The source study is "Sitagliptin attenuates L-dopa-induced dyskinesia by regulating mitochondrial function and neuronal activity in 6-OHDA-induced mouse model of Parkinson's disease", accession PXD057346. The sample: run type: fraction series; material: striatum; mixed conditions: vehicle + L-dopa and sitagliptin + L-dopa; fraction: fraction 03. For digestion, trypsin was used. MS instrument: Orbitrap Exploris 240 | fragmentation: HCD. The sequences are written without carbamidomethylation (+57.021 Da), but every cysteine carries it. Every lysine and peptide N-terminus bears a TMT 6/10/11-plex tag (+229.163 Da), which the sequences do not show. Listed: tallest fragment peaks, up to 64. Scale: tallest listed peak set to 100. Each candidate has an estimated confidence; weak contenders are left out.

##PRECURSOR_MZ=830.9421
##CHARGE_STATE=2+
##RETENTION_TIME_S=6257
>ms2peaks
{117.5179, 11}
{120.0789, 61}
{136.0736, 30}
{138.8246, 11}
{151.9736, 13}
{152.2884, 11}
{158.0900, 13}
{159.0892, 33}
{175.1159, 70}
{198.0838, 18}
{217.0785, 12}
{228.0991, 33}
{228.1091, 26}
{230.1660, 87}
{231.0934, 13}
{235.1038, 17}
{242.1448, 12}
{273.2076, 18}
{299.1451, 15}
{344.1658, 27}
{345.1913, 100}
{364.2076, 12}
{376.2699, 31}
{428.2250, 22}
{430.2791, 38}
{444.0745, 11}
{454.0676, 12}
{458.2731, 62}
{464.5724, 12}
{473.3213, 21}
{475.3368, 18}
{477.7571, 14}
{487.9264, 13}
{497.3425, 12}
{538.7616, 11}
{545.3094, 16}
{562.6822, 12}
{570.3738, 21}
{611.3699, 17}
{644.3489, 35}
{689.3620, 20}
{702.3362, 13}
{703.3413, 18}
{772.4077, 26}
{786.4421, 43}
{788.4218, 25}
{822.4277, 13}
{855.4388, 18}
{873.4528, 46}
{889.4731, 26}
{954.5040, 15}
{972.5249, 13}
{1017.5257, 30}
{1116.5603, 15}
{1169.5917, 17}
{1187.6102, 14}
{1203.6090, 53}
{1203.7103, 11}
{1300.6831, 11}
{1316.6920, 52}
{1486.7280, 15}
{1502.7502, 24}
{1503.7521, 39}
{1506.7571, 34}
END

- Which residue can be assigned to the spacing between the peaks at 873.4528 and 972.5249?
  It works out to 99.0721, which fits valine (V) (residue mass 99.0684).

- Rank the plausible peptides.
  DIWQTVGSALWR 99%

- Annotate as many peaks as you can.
  175.1159 = y1+; 545.3094 = y4+; 689.3620 = y6+; 788.4218 = y7+; 889.4731 = y8+; 1017.5257 = y9+; 1203.6090 = y10+; 1316.6920 = y11+; 345.1913 = b1+; 458.2731 = b2+; 644.3489 = b3+; 772.4077 = b4+; 873.4528 = b5+; 972.5249 = b6+; 1116.5603 = b8+; 1187.6102 = b9+; 1300.6831 = b10+; 158.0900 = y1-NH3+; 344.1658 = y2-NH3+; 855.4388 = b5-H2O+; 954.5040 = b6-H2O+; 1169.5917 = b9-H2O+; 430.2791 = a2+; 822.4277 = p-NH3++; 428.2250 = internal IWQ; 159.0892 = imm W; 230.1660 = tag ion

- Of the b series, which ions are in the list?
  b1, b2, b3, b4, b5, b6, b8, b9 and b10.

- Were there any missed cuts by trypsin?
  No missed sites.